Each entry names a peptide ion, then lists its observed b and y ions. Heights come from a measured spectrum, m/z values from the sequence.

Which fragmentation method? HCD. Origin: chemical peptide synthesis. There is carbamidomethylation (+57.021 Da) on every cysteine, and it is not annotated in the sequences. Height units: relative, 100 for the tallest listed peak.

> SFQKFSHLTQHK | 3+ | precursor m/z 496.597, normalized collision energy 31
147.113 52 y1
235.108 76 b2
284.172 50 y2
313.685 10 y5++
363.166 15 b3
382.214 26 y6++
412.230 10 y3
425.730 17 y7++
431.714 37 b7++
488.256 13 b8++
491.261 56 b4
499.264 52 y8++
513.278 93 y4
538.780 6 b9++
563.312 100 y9++
602.809 8 b10++
626.362 71 y5
627.341 85 y10++
638.330 10 b5
671.339 19 b11++
700.875 14 y11++
725.362 15 b6
763.421 16 y6
850.453 21 y7
862.421 17 b7
975.505 4 b8
997.521 29 y8
1076.552 3 b9
1125.616 4 y9
1204.611 8 b10

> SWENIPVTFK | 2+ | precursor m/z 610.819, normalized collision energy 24
147.113 4 y1
274.119 79 b2
294.181 5 y2
296.179 1 y5++
395.229 11 y3
403.161 12 b3
474.263 2 y8++
494.297 2 y4
517.204 11 b4
567.303 8 y9++
591.350 81 y5
630.288 15 b5
704.434 13 y6
727.341 1 b6
818.477 46 y7
826.409 1 b7
927.457 1 b8
947.520 100 y8
1074.526 1 b9
1133.599 1 y9

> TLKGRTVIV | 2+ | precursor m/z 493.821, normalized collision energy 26
118.086 10 y1
215.139 29 b2
231.170 16 y2
329.206 1 b6++
378.740 28 b7++
386.756 87 y7++
435.282 81 b8++
443.298 18 y8++
587.388 2 y5
644.409 68 y6
657.404 1 b6
756.473 28 b7
772.504 100 y7
869.557 16 b8
885.588 2 y8

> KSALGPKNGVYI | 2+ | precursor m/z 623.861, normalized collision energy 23
132.102 8 y1
216.134 7 b2
287.171 8 b3
295.165 74 y2
400.255 26 b4
457.277 10 b5
476.782 25 b10++
558.314 100 b11++
682.425 6 b7
790.446 13 y7
847.467 23 y8
952.557 58 b10
960.551 5 y9
1031.588 8 y10
1118.620 14 y11

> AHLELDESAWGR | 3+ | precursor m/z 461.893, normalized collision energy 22
175.119 5 y1
209.103 9 b2
209.614 11 y3++
232.140 33 y2
245.132 6 y4++
288.648 11 y5++
322.187 8 b3
340.174 4 b6++
404.695 7 b7++
418.220 100 y3
448.211 6 b8++
451.230 26 b4
489.257 54 y4
564.314 20 b5
576.289 52 y5
679.341 43 b6
705.331 10 y6
808.384 34 b7
895.416 13 b8
966.453 5 b9

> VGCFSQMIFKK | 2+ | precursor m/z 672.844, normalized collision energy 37
147.113 48 y1
157.097 29 b2
275.208 72 y2
317.128 87 b3
422.276 100 y3
441.249 3 y7++
464.196 3 b4
514.784 11 y8++
535.360 39 y4
551.228 2 b5
594.799 14 y9++
623.310 16 y10++
666.401 37 y5
679.287 3 b6
794.459 17 y6
810.327 5 b7
881.491 93 y7
1028.560 58 y8
1188.590 11 y9
1245.612 25 y10

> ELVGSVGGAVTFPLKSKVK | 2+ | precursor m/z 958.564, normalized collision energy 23
147.113 5 y1
243.134 22 b2
246.181 9 y2
342.202 10 b3
461.308 23 y4
486.256 18 b5
585.324 18 b6
642.346 8 b7
666.406 17 y13++
699.367 6 b8
715.940 14 y14++
759.456 21 y15++
770.404 18 b9
787.967 81 y16++
799.540 63 y7
835.977 22 b17++
837.501 96 y17++
869.473 19 b10
885.512 79 b18++
946.608 29 y8
970.520 15 b11
1047.656 55 y9
1117.589 10 b12
1146.724 45 y10
1217.762 12 y11
1274.783 30 y12
1331.805 100 y13
1430.873 19 y14
1574.927 15 y16

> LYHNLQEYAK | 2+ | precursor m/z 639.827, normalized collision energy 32
147.113 24 y1
218.150 21 y2
277.155 3 b2
321.174 1 b5++
376.203 1 y6++
381.213 16 y3
385.203 1 b6++
414.214 24 b3
433.224 1 y7++
449.725 2 b7++
501.754 100 y8++
510.256 9 y4
528.257 9 b4
531.256 1 b8++
566.775 1 b9++
583.285 17 y9++
638.314 8 y5
641.341 5 b5
751.398 13 y6
769.399 3 b6
865.441 30 y7
898.442 8 b7
1002.500 16 y8
1061.505 2 b8
1132.542 1 b9
1165.564 1 y9

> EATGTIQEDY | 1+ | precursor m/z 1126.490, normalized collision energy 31
182.081 78 y1
201.087 25 b2
297.108 100 y2
302.135 33 b3
359.156 28 b4
426.151 23 y3
460.204 99 b5
554.209 75 y4
573.288 40 b6
667.293 14 y5
701.346 23 b7
768.341 4 y6
830.389 11 b8
926.410 6 y8
945.416 6 b9

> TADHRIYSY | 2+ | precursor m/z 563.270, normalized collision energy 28
173.092 44 b2
182.081 39 y1
269.113 64 y2
288.119 17 b3
291.143 9 b5++
347.685 27 b6++
419.714 58 y6++
425.178 8 b4
429.217 87 b7++
432.177 12 y3
472.733 100 b8++
477.227 91 y7++
512.746 51 y8++
545.261 10 y4
581.279 20 b5
694.363 22 b6
701.362 21 y5
838.421 39 y6
857.426 21 b7
944.458 7 b8
953.448 46 y7
1024.485 5 y8